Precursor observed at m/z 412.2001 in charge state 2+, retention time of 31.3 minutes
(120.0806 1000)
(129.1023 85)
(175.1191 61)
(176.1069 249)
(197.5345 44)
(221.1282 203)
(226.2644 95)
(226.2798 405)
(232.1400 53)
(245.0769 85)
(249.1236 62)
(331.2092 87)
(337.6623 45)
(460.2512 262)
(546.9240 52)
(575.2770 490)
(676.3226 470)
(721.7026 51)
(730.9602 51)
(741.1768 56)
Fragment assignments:
- y1 +R, 175.1191
- y2 +G, 232.1400
- y3 +V, 331.2092
- y4 +E, 460.2512
- y5 +D, 575.2770
- y6 +T, 676.3226
- b2 +FT, 249.1236
- a2, 221.1282
- int. DE, 245.0769
- immonium F, 120.0806
Sequence: FTDEVGR (confidence 0.99)
Modifications: none | Calculated monoisotopic mass: 822.3872 Da | Bonds covered: 6 of 6 | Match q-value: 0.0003 | Taxon: Chlamydomonas reinhardtii

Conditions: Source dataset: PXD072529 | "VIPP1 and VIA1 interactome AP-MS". Species listed for the study: Synechocystis sp. PCC 6803 and Chlamydomonas reinhardtii. The protein sample was treated with trypsin for digestion. Fragmented by HCD.